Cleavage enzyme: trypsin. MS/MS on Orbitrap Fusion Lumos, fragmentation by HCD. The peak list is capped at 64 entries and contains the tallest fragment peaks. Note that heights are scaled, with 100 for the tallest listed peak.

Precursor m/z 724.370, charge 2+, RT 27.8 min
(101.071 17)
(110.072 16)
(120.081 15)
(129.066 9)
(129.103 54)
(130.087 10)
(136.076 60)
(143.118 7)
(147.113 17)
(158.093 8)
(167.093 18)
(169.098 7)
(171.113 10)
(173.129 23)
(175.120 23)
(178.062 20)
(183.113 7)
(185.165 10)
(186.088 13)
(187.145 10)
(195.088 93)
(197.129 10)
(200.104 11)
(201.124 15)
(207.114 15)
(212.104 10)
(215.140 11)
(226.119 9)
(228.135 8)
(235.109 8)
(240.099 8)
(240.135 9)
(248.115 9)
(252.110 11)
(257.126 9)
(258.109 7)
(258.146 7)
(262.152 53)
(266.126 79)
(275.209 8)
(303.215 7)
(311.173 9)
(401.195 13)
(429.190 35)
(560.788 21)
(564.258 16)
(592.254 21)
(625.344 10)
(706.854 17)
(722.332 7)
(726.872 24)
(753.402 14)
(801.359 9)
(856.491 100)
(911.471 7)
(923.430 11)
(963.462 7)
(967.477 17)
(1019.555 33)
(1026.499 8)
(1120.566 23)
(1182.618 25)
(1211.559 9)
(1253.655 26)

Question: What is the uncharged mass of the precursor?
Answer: The m/z less the proton mass (1.00728), all multiplied by 2, is 1446.725 Da.

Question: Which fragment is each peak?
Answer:
* 110.072 = Imm-H
* 136.076 = Imm-Y
* 143.118 = int VA-CO
* 158.093 = y1-NH3
* 167.093 = a2
* 171.113 = int VA
* 175.120 = y1
* 195.088 = b2
* 207.114 = int AY-CO
* 235.109 = int AY
* 248.115 = b3-H2O
* 262.152 = y2
* 266.126 = b3
* 401.195 = a4
* 429.190 = b4
* 564.258 = a5
* 592.254 = b5
* 856.491 = y8
* 1019.555 = y9
* 1182.618 = y10
* 1253.655 = y11

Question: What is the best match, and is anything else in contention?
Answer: GHAYYPIVVADSR [0.99]